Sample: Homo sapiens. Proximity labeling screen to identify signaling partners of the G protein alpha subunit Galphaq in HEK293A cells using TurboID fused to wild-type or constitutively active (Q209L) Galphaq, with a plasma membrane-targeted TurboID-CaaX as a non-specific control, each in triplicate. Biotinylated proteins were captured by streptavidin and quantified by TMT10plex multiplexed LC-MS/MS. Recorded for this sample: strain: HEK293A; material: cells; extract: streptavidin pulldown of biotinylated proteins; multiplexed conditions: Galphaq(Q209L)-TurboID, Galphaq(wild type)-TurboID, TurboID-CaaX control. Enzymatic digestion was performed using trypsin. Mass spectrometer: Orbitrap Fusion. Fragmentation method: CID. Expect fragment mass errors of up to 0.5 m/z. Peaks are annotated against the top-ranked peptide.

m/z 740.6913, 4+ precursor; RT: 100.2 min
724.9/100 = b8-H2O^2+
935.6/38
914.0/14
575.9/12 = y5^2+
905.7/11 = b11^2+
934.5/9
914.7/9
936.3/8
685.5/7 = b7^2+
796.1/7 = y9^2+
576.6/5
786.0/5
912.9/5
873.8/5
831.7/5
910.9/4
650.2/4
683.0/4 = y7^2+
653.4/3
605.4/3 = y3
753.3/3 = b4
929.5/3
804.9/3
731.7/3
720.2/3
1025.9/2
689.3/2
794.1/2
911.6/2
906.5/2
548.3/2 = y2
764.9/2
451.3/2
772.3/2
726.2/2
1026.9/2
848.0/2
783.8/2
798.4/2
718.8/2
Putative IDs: {"[+304.2071]-M[+15.9949]EGDLK[+304.2071]APEVDIK[+304.2071]GPK[+304.2071]": "near certain, 99%"}
Chemical formula: C107[13C]28H227N23[15N]8O38S
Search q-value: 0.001
Species: Homo sapiens
Measured neutral mass: 2958.736 Da